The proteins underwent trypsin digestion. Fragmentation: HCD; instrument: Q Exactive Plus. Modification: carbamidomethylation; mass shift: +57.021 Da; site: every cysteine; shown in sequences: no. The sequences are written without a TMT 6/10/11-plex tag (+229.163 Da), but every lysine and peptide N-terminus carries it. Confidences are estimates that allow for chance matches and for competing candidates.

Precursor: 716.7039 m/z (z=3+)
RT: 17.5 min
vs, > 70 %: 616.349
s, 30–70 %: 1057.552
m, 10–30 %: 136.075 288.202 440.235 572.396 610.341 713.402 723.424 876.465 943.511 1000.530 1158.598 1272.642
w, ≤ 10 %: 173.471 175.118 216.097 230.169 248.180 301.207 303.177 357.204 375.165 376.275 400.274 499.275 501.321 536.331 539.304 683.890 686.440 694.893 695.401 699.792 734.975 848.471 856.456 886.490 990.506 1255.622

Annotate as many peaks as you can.
616.349 -> b4 | 1057.552 -> y10 | 876.465 -> b6 | 610.341 -> y5 | 136.075 -> imm(Y) | 723.424 -> y6 | 713.402 -> b5 | 1000.530 -> y9 | 1158.598 -> y11 | 440.235 -> y3 | 1272.642 -> y12 | 943.511 -> y8 | 539.304 -> y4 | 990.506 -> b7 | 230.169 -> tag ion | 400.274 -> b2 | 175.118 -> y1 | 375.165 -> internal-PYN | 848.471 -> a6 | 1255.622 -> y12-NH3 | 501.321 -> b3 | 886.490 -> y7 | 303.177 -> y2 | 301.207 -> b1 | 216.097 -> internal-NT

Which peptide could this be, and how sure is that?
AVTDPYNTGGGYLAVHQR (99%)

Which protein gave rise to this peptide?
C2H2-type domain-containing protein (CTHT_0031440, G0S4L6, Chaetomium thermophilum), residues 611 to 628.

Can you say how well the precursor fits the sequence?
Taking 716.7060 as the calculated m/z, the error equals -3.0 ppm.

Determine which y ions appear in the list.
y1, y2, y3, y4, y5, y6, y7, y8, y9, y10, y11 and y12.